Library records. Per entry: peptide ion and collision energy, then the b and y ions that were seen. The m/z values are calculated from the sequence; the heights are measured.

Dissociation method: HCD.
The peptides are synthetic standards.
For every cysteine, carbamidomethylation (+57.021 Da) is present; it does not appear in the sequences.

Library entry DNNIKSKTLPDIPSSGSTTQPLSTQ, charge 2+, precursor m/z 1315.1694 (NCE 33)
147.076:0.11 <y1>
230.077:0.14 <b2>
248.124:0.08 <y2>
335.156:0.10 <y3>
344.120:0.23 <b3>
448.240:0.02 <y4>
457.204:0.13 <b4>
545.293:1.00 <y5>
585.299:0.01 <b5>
672.331:0.07 <b6>
673.352:0.07 <y6>
774.399:0.01 <y7>
800.426:0.09 <b7>
901.474:0.07 <b8>
928.473:0.04 <b18(2+)>
978.997:0.02 <b19(2+)>
979.507:0.04 <y19(2+)>
1014.558:0.34 <b9>
1019.500:0.02 <y10>
1043.027:0.08 <b20(2+)>
1091.553:0.02 <b21(2+)>
1111.611:0.02 <b10>
1148.095:0.05 <b22(2+)>
1191.611:0.02 <b23(2+)>
1226.638:0.11 <b11>
1257.656:0.01 <y24(2+)>
1290.617:0.15 <y13>
1339.722:0.19 <b12>
1403.701:0.02 <y14>

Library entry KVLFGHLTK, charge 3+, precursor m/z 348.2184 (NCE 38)
147.113:0.96 <y1>
228.171:0.10 <b2>
248.160:1.00 <y2>
249.655:0.13 <y4(2+)>
278.166:0.08 <y5(2+)>
341.255:0.12 <b3>
351.700:0.08 <y6(2+)>
361.245:0.71 <y3>
498.303:0.27 <y4>
545.345:0.07 <b5>
555.325:0.60 <y5>
682.404:0.05 <b6>
702.393:0.45 <y6>
815.477:0.08 <y7>

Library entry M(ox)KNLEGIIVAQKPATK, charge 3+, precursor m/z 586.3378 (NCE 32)
147.113:0.09 <y1>
248.160:0.07 <y2>
252.136:0.01 <b4(2+)>
272.676:0.01 <y5(2+)>
276.138:0.11 <b2>
316.657:0.01 <b5(2+)>
319.198:0.03 <y3>
336.706:0.03 <y6(2+)>
345.168:0.06 <b6(2+)>
372.224:0.22 <y7(2+)>
390.181:0.05 <b3>
401.710:0.23 <b7(2+)>
416.250:0.68 <y4>
421.758:0.32 <y8(2+)>
458.252:0.14 <b8(2+)>
478.300:0.18 <y9(2+)>
503.265:0.05 <b4>
507.786:0.04 <b9(2+)>
534.842:0.02 <y10(2+)>
543.305:0.01 <b10(2+)>
544.345:0.25 <y5>
563.353:0.07 <y11(2+)>
607.334:0.01 <b11(2+)>
627.874:0.07 <y12(2+)>
632.307:0.07 <b5>
672.404:0.27 <y6>
684.417:0.06 <y13(2+)>
689.329:0.45 <b6>
719.908:0.01 <b13(2+)>
741.438:0.15 <y14(2+)>
743.441:1.00 <y7>
755.427:0.01 <b14(2+)>
802.413:0.88 <b7>
805.485:0.04 <y15(2+)>
842.509:0.77 <y8>
915.497:0.34 <b8>
955.594:0.24 <y9>
1014.565:0.04 <b9>
1068.678:0.01 <y10>
1085.602:0.02 <b10>
1125.699:0.04 <y11>
1213.661:0.01 <b11>
1254.742:0.02 <y12>

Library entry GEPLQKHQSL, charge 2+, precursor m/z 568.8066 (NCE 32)
110.071:0.11 <imm. H>
132.102:0.04 <y1>
187.071:0.14 <b2>
219.134:0.05 <y2>
284.124:0.06 <b3>
347.193:0.04 <y3>
370.706:0.01 <y6(2+)>
397.208:0.01 <b4>
427.248:0.04 <y7(2+)>
459.743:0.04 <b8(2+)>
475.775:1.00 <y8(2+)>
484.251:0.17 <y4>
503.259:0.02 <b9(2+)>
525.267:0.01 <b5>
612.346:0.13 <y5>
740.405:0.20 <y6>
790.421:0.01 <b7>
853.489:0.16 <y7>
950.542:0.27 <y8>

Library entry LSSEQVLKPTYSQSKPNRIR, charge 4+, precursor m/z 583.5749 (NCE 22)
175.119:0.01 <y1>
201.123:0.25 <b2>
443.256:0.02 <b8(2+)>
482.932:0.08 <y12(3+)>
525.630:0.05 <y13(3+)>
545.257:0.01 <b5>
563.325:0.03 <y14(3+)>
596.348:0.05 <y15(3+)>
624.844:0.02 <y10(2+)>
639.034:0.08 <y16(3+)>
644.325:0.03 <b6>
675.368:0.01 <y11(2+)>
682.048:0.07 <y17(3+)>
711.059:1.00 <y18(3+)>
723.894:0.15 <y12(2+)>
740.069:0.73 <y19(3+)>
757.409:0.03 <b7>
885.504:0.01 <b8>